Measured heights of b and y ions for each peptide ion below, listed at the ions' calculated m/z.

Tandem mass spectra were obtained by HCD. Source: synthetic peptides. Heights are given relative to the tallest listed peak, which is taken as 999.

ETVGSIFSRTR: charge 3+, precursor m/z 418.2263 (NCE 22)
(462.2565 : 999) [y8^2],
(511.7907 : 310) [y9^2],
(433.7458 : 130) [y7^2],
(390.2298 : 70) [y6^2],
(333.6877 : 40) [y5^2],
(562.3146 : 30) [y10^2],
(231.0975 : 20) [b2]

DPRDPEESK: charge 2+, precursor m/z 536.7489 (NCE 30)
(479.2354 : 999) [y8^2],
(234.1448 : 90) [y2],
(369.1881 : 90) [b3],
(589.2828 : 80) [y5],
(147.1128 : 50) [y1],
(363.1874 : 20) [y3],
(484.2150 : 20) [b4],
(704.3098 : 10) [y6]

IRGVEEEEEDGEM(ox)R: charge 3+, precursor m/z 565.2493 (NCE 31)
(684.3675 : 999) [b6],
(623.2454 : 959) [y5],
(813.4101 : 919) [b7],
(555.3250 : 739) [b5],
(508.2184 : 729) [y4],
(752.2880 : 719) [y6],
(942.4527 : 519) [b8],
(426.2823 : 450) [b4],
(881.3306 : 340) [y7],
(322.1544 : 300) [y2],
(451.1969 : 150) [y3],
(407.2087 : 140) [b7^2],
(175.1190 : 130) [y1],
(471.7300 : 110) [b8^2],
(270.1924 : 100) [b2],
(342.6874 : 100) [b6^2],
(312.1263 : 90) [y5^2],
(1071.4952 : 70) [b9],
(376.6476 : 50) [y6^2],
(254.6128 : 40) [y4^2],
(278.1661 : 30) [b5^2],
(327.2139 : 30) [b3],
(1010.3731 : 30) [y8],
(441.1689 : 20) [y7^2],
(536.2513 : 20) [b9^2]